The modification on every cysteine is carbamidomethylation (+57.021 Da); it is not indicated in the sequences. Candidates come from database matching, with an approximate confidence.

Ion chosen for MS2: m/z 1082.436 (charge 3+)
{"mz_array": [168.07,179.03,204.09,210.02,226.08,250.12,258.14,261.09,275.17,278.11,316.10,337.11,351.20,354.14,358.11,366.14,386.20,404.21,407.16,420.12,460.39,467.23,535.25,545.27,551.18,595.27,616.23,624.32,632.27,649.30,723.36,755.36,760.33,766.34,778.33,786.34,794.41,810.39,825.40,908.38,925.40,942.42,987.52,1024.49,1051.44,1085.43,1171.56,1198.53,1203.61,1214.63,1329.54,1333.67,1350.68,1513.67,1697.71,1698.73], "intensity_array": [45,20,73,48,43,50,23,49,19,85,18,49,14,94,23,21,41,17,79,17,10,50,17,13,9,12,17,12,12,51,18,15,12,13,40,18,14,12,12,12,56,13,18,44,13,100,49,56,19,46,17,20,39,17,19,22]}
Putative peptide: NYEPVCGSDGISYANECMLCFENMEQK (confidence 90%)
Theoretical neutral mass: 3244.2916 Da | Intensity explained: 43% | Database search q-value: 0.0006 | Protein match: Trypsin inhibitor ClTI-1 (LOC106611915, A0A1S3SUN6) | Position in protein: 43-69 | Species: Salmo salar | Neutral mass: 3244.286 Da
Fragment matches: 275.17 [y(2)], 404.21 [y(3)], 535.25 [y(4)], 649.30 [y(5)], 778.33 [y(6)], 925.40 [y(7)], 1085.43 [y(8)], 1198.53 [y(9)], 278.11 [b(2)], 407.16 [b(3)], 258.14 [y(2)-17], 386.20 [y(3)-18], 632.27 [y(5)-17], 760.33 [y(6)-18], 908.38 [y(7)-17], 261.09 [b(2)-17], 250.12 [a(2)], 420.12 [int. CGSD], 616.23 [int. PVCGSD]

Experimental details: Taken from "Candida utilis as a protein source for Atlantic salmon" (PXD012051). Species of origin: Salmo salar. Sample details: material: blood plasma. The digestion used trypsin. Data were collected on Q Exactive.